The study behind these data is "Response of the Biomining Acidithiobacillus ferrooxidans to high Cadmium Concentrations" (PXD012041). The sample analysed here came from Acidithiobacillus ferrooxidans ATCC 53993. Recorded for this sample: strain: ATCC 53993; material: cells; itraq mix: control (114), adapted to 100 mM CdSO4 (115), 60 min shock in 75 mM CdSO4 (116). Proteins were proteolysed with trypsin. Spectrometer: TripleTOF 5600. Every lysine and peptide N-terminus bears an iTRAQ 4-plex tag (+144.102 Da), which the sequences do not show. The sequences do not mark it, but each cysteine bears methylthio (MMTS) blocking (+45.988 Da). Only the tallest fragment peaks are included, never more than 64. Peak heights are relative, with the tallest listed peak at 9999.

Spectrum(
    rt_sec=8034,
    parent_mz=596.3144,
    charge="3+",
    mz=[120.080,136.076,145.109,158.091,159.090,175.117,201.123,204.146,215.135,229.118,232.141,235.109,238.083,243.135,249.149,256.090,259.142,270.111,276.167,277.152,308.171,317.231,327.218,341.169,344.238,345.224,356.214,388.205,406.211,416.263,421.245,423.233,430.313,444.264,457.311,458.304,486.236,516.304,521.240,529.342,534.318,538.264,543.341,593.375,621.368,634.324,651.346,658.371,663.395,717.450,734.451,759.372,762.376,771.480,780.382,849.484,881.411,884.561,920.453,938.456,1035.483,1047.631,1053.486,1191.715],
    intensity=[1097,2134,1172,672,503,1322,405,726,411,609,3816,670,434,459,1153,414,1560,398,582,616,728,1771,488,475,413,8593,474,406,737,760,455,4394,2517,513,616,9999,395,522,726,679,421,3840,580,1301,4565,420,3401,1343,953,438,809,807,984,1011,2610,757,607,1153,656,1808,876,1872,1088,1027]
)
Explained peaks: y1 = 175.117, y2 = 276.167, y3 = 423.233, y4 = 538.264, y5 = 651.346, y6 = 780.382, y8 = 938.456, y9 = 1053.486, b1 = 232.141, b2 = 345.224, b3 = 458.304, b4 = 621.368, b5 = 734.451, b6 = 849.484, y1-NH3 = 158.091, y2-NH3 = 259.142, y3-NH3 = 406.211, y4-NH3 = 521.240, y5-NH3 = 634.324, y6-H2O = 762.376, y8-H2O = 920.453, y9-H2O = 1035.483, b2-H2O = 327.218, a1 = 204.146, a2 = 317.231, a3 = 430.313, a4 = 593.375, LD-CO internal = 201.123, LD internal = 229.118, EL internal = 243.135, IY internal = 277.152, immonium F = 120.080, immonium Y = 136.076, whole tag = 145.109
Possible sequences:
#1 SLIYLDGTELDFTR (0.99)
Elemental formula: C78[13C]3H127N18[15N]O26
Theoretical neutral mass: 1785.9271 Da
Explained intensity: 77%
Protein match: Iron-binding protein IscA (iscA, A0A179BIY2)
Taxon: Acidithiobacillus ferrooxidans
Measured neutral mass: 1785.921 Da
Residues the ladder does not order: G7-T8